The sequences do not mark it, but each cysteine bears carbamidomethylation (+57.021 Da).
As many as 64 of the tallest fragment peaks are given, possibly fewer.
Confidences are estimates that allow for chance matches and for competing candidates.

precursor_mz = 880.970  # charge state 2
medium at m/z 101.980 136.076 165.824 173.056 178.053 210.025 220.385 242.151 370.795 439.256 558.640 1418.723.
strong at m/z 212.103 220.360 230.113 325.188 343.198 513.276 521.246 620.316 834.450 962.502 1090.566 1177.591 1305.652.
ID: QTLLQSQQTLVQMSR
Estimated probability: 0.99
Mods: none
Chemical formula: C73H129N23O25S
Calculated mass: 1759.9251 Da
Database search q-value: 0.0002
Fragment matches: y4 at 521.246, y5 at 620.316, y7 at 834.450, y8 at 962.502, y9 at 1090.566, y10 at 1177.591, y11 at 1305.652, y12 at 1418.723, b2 at 230.113, b3 at 343.198, b2-H2O at 212.103, b3-H2O at 325.188, b4-NH3 at 439.256, int LQ at 242.151

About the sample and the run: Digestion: trypsin. The mass spectrometer used for acquisition was Orbitrap Fusion. The software merged each recognised isotope cluster into one peak at charge 1.